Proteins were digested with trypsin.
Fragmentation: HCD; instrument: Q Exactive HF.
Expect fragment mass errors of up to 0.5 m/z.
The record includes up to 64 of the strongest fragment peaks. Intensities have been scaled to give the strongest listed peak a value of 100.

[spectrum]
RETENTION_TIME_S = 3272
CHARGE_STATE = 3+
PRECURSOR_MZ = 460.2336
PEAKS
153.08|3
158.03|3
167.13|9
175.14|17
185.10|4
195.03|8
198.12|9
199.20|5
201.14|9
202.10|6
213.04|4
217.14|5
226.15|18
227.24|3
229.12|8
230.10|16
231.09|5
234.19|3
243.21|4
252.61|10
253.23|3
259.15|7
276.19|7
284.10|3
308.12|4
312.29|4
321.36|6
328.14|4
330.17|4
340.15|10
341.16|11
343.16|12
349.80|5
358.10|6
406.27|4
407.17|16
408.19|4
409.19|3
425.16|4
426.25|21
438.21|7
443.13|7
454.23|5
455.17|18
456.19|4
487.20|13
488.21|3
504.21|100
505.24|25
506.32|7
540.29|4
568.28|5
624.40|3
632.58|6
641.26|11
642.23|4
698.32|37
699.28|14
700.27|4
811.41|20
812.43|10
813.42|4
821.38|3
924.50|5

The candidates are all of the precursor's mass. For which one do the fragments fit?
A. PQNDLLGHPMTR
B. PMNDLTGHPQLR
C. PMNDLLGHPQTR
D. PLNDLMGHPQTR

A; PQNDLLGHPMTR.

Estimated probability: 0.99
Annotated peaks: 175.14 [y1]; 276.19 [y2]; 407.17 [y3]; 504.21 [y4]; 252.61 [y4^2]; 641.26 [y5]; 698.32 [y6]; 349.80 [y6^2]; 811.41 [y7]; 406.27 [y7^2]; 924.50 [y8]; 226.15 [b2]; 340.15 [b3]; 455.17 [b4]; 568.28 [b5]; 158.03 [y1-NH3]; 259.15 [y2-NH3]; 198.12 [a2]; 487.20 [y4-NH3 or b9^2]; 408.19 [y3 13C]; 456.19 [b4 13C]; 505.24 [y4 13C]; 642.23 [y5 13C]; 699.28 [y6 13C]; 812.43 [y7 13C]